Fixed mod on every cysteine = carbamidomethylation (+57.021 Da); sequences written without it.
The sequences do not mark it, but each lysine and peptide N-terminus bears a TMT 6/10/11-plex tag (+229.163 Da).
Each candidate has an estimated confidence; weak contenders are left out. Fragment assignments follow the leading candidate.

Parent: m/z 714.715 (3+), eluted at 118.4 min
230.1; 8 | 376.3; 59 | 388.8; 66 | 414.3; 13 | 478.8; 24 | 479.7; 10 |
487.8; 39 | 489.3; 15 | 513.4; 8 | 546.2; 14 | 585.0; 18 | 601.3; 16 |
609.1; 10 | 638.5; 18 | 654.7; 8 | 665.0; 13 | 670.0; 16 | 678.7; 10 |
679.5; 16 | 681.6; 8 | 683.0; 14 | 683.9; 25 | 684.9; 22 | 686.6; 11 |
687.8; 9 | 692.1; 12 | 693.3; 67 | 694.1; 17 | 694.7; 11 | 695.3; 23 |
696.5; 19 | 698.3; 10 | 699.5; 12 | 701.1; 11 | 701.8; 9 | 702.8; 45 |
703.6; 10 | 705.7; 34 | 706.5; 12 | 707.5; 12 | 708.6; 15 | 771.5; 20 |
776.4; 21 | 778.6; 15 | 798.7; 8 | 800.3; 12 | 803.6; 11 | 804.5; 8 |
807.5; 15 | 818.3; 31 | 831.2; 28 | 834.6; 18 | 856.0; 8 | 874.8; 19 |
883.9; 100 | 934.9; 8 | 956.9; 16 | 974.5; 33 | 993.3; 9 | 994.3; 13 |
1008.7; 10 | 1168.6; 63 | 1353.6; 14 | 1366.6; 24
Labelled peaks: 376.3 -> y1 +K, 679.5 -> y4 +M(ox)GV, 776.4 -> y5 +P, 388.8 -> y5++, 974.5 -> y7 +PT, 487.8 -> y7++, 683.0 -> y10++ +DDC, 414.3 -> b2 +AL, 778.6 -> b6, 1008.7 -> b8 +DD, 1168.6 -> b9 +C, 585.0 -> b9++, 1366.6 -> b11 +PT, 683.9 -> b11++, 834.6 -> b14++ +PM(ox)G, 883.9 -> b15++ +V
Top candidate: ALPPVADDCPTPM(ox)GVK (0.99)
Modifications: oxidation on M13
Formula: C88[13C]8H158N20[15N]2O28S2
Calculated monoisotopic mass: 2141.1266 Da
Share of listed intensity explained: 41%
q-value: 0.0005
From protein: Prostaglandin G/H synthase 2 (Ptgs2, Q05769)
Position in protein: 137-152
Protein's organism: Mus musculus

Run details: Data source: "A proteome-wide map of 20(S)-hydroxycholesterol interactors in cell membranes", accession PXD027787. Species: Mus musculus. Sample details: strain: NIH3T3; material: cell lysate; extract: biotinylated 20(S)-hydroxycholesterol probe pulldown; method: TMT6plex labelling, real-time search. Protein cleavage by trypsin. Fragmentation type: CID. Expect fragment mass errors of up to 0.5 m/z.